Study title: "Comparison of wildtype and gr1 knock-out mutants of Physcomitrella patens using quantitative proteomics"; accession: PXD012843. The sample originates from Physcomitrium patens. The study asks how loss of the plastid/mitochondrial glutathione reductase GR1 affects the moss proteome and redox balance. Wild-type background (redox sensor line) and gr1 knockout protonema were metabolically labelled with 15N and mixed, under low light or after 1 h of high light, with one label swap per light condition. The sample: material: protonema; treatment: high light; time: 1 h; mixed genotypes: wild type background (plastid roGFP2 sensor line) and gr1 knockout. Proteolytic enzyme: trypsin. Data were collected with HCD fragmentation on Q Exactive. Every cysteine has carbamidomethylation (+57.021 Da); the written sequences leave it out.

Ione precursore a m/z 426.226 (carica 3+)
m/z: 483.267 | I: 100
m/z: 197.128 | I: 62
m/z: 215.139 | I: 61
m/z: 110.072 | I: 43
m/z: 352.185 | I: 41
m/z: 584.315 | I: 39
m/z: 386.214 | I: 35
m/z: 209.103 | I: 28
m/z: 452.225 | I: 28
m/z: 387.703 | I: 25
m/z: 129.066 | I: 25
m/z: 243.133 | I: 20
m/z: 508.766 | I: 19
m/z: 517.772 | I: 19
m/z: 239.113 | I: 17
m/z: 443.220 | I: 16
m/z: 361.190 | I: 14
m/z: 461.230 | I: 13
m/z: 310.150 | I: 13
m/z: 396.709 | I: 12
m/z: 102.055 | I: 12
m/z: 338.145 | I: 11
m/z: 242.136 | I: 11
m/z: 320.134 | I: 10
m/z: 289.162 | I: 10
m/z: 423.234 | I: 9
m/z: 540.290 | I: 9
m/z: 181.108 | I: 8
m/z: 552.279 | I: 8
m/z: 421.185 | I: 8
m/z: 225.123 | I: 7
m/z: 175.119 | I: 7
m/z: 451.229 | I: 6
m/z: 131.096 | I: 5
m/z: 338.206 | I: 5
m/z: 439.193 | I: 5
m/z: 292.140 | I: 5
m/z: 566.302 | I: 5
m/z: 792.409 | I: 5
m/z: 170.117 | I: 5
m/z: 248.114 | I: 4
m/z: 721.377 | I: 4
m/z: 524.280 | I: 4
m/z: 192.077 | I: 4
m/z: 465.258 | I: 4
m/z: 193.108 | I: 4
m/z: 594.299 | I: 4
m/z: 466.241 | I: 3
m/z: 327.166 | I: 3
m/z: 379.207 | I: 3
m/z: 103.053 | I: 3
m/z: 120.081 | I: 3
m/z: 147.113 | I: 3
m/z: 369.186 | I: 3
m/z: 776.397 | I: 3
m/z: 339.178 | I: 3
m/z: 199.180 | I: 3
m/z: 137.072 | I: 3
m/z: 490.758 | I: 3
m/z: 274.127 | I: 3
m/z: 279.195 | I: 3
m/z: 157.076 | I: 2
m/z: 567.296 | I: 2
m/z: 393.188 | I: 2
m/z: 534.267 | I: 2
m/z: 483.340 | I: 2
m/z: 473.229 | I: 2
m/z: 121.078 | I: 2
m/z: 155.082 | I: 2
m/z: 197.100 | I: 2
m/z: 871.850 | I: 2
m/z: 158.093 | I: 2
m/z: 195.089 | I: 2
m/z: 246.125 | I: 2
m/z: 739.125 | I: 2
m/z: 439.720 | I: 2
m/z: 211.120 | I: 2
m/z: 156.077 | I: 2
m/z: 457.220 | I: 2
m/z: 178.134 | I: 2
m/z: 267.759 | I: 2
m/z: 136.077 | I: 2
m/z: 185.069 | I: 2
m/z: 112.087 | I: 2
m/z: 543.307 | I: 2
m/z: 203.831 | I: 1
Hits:
* EILEAHTPPGGR (prob. 99%)
Elemental formula: C55H89N17O18
Intensity explained: 73%
Cleavages seen: 9 of 11
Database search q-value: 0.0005
From protein: Photosystem I P700 chlorophyll a apoprotein A2 (psaB, Q8MFA2)
Residues: 303-314
Species: Physcomitrium patens
Precursor neutral mass: 1275.656 Da
Residues the ladder does not order: E1-I2
What each peak is: 483.267: y5; 215.139: a2; 110.072: immonium H; 352.185: y7-H2O++; 584.315: y6; 386.214: y4; 209.103: internal-AH; 452.225: y9-H2O++; 387.703: y8-H2O++; 243.133: b2; 508.766: y10-H2O++; 517.772: y10++; 239.113: internal-HT; 361.190: y7++; 461.230: y9++; 310.150: internal-AHT; 396.709: y8++; 102.055: a1; 338.145: internal-EAH; 242.136: y5++; 320.134: internal-EAH-H2O; 289.162: y3; 181.108: internal-AH-CO; 225.123: b2-H2O; 175.119: y1; 451.229: internal-LEAH; 338.206: b3-H2O; 439.193: internal-EAHT; 292.140: internal-AHT-H2O; 566.302: y6-H2O; 792.409: y8; 721.377: y7; 466.241: y5-NH3; 369.186: y4-NH3; 776.397: b7-H2O; 155.082: internal-PG; 158.093: y1-NH3; 211.120: internal-HT-CO; 112.087: immonium R-NH3